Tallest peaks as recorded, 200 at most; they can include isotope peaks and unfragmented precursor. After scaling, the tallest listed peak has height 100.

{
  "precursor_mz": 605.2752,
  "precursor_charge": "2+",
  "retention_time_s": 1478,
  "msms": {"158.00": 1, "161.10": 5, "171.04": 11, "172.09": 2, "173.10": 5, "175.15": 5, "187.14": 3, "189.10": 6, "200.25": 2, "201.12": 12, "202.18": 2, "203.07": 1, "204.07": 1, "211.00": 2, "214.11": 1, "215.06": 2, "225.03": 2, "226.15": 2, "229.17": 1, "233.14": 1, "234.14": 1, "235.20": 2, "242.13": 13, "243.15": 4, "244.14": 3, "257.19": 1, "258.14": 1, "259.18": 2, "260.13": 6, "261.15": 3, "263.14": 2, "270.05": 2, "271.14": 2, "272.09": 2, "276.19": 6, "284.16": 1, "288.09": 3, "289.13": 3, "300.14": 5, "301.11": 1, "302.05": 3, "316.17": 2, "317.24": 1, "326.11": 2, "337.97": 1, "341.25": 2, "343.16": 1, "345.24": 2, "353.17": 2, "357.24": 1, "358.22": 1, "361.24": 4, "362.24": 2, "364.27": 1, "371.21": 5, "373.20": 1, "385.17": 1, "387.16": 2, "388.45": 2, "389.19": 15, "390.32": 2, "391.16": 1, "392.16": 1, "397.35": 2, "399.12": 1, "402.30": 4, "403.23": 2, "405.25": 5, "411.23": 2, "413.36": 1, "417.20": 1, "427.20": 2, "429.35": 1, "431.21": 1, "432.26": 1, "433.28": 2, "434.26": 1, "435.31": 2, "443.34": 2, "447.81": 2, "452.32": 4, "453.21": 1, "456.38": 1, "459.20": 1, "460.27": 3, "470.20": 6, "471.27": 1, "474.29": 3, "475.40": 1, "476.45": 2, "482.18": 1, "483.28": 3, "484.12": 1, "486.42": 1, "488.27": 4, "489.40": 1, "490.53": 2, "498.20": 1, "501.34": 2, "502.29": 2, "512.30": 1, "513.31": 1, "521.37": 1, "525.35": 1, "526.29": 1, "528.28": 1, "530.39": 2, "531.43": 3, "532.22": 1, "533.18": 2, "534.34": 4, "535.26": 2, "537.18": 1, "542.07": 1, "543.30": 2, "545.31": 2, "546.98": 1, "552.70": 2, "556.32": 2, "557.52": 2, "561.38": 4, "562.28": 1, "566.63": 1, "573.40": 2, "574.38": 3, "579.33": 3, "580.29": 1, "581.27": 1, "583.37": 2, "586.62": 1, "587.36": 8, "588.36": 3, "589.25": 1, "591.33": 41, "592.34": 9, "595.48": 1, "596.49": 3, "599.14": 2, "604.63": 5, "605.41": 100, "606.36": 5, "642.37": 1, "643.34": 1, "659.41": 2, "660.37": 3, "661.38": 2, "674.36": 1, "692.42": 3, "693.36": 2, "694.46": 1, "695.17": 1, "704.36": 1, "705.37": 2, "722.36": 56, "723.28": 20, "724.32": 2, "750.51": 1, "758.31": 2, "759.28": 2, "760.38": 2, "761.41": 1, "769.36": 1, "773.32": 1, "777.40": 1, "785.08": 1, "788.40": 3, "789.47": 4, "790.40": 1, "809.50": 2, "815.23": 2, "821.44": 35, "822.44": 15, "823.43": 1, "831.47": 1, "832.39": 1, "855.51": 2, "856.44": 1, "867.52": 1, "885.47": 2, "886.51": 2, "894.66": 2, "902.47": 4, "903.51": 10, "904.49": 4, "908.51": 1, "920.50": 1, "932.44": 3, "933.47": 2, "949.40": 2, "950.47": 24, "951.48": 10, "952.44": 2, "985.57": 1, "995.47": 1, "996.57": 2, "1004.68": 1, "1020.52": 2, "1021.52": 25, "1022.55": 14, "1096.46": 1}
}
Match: STAEVMGEETR
Probability correct: 99%
Chemical formula: C47H80N14O21S; Monoisotopic mass: 1208.5343 Da; Explained intensity: 44%; Bonds covered: 9 of 10; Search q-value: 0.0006; Observed mass: 1208.536 Da; Residues the ladder does not order: S1-T2
Peaks accounted for:
ion	m/z
a2	161.10
b2-H2O	171.04
y1	175.15
b2	189.10
b3-H2O	242.13
b3	260.13
y2	276.19
a4	361.24
b4-H2O	371.21
b4	389.19
b4 13C	390.32
y3	405.25
b5-H2O	470.20
b5-H2O 13C	471.27
b5	488.27
b5 13C	489.40
y4	534.34
y4 13C	535.26
y5	591.33
y5 13C	592.34
y6-H2O	704.36
y6	722.36
y6 13C	723.28
y7	821.44
y7 13C	822.44
y8	950.47
y8 13C	951.48
y9	1021.52
y9 13C	1022.55

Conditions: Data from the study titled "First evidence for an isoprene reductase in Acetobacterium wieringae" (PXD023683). Sample details: organism: enrichment culture (Acetobacterium wieringae and Comamonas sp.); material: cells; medium: H2/bicarbonate minimal medium; treatment: no isoprene; time: 10 days. The protease used was trypsin. Spectra from Orbitrap Fusion Lumos, fragmentation method HCD. Low-resolution MS/MS; allow 0.5 m/z on fragment masses.